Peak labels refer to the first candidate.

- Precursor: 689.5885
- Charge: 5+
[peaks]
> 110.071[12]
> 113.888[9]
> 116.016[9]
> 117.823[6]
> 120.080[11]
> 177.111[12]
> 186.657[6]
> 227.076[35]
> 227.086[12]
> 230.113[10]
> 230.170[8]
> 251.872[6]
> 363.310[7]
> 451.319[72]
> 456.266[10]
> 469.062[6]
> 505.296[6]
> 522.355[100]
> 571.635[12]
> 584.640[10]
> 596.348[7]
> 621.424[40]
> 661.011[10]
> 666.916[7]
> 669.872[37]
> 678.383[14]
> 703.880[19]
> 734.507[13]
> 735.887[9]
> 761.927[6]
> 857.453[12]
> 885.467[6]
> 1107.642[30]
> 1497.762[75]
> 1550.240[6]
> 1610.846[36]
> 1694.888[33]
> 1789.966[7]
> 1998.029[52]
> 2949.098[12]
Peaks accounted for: y1 (451.319), y2 (522.355), y3 (621.424), y4 (734.507), b5++ (456.266), b7 (1107.642), b10 (1497.762), b11 (1610.846), Imm-H (110.071)
Likeliest peptide: [TMTpro]-LQVEHPVTEC[Carbamidomethyl]ITGLDLVQEMILVAK[TMTpro]
Reliability: good, 90%
PTMs: a TMTpro tag on the N-terminus, carbamidomethylation on C10 and a TMTpro tag on K25
Monoisotopic mass: 3442.9065 Da
Share of listed intensity explained: 49%
Backbone bonds with an ion: 8 of 24
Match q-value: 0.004
Protein match: Propionyl-CoA carboxylase alpha chain, mitochondrial (Pcca, P14882)
Position in protein: 363-387

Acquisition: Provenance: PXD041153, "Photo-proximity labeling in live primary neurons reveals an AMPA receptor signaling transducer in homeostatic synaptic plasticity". The biological source of the sample is Rattus norvegicus. Experimental condition: material: primary neurons. Proteins were digested with trypsin. The instrument was Orbitrap Exploris 480. Charge deconvolution was applied to those fragments whose charge was readable.